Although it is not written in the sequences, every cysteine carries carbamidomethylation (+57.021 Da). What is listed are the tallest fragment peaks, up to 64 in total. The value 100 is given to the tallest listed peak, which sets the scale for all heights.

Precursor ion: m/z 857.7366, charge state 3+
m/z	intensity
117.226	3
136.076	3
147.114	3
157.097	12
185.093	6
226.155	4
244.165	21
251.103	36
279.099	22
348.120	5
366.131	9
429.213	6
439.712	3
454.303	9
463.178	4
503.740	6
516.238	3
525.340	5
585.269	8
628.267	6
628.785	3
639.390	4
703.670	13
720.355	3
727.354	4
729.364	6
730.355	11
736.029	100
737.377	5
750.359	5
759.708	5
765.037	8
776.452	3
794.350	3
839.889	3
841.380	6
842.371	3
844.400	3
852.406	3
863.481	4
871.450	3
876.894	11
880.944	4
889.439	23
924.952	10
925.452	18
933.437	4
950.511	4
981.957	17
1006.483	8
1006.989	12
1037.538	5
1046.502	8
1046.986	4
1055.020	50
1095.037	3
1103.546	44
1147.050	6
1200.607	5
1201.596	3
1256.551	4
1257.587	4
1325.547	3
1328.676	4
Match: DYSPPYAPSHQQYSSSHNAPLPK
Assignment confidence: 99%
Close rivals: -
Mods: none | Molecular formula: C115H163N31O37 | Precursor error: +2.1 ppm | Explained intensity: 75% | Backbone bonds with an ion: 17 of 22 | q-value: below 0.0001 | Protein match: Zinc finger CCCH domain-containing protein 4 (Zc3h4, Q6ZPZ3) | Taxon: Mus musculus | Measured neutral mass: 2570.188 Da | Residues whose order the peaks leave open: D1-Y2, P8-Q11, P20-L21
Explained peaks: 136.076 is immonium Y | 147.114 is y1 | 157.097 is internal-SP-CO | 185.093 is internal-SP | 226.155 is y2-H2O | 244.165 is y2 | 251.103 is a2 | 279.099 is b2 | 348.120 is b3-H2O | 366.131 is b3 | 429.213 is internal-PPYA | 454.303 is y4 | 463.178 is b4 | 525.340 is y5 | 639.390 is y6 | 720.355 is y13-NH3²⁺ | 736.029 is y20³⁺ | 765.037 is y21³⁺ | 776.452 is y7 | 794.350 is b7 | 863.481 is y8 | 889.439 is y16²⁺ | 924.952 is y17²⁺ | 925.452 is y17²⁺ isotope | 950.511 is y9 | 1006.483 is y18²⁺ | 1006.989 is y18²⁺ isotope | 1037.538 is y10 | 1046.502 is y19-NH3²⁺ | 1055.020 is y19²⁺ | 1095.037 is y20-NH3²⁺ | 1103.546 is y20²⁺ | 1147.050 is y21²⁺ | 1200.607 is y11 | 1328.676 is y12

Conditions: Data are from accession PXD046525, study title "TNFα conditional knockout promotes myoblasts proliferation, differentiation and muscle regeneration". Derived from Mus musculus. The peptides come from proteins digested with trypsin. The mass spectrometer used was Orbitrap Exploris 480, with HCD as the fragmentation method.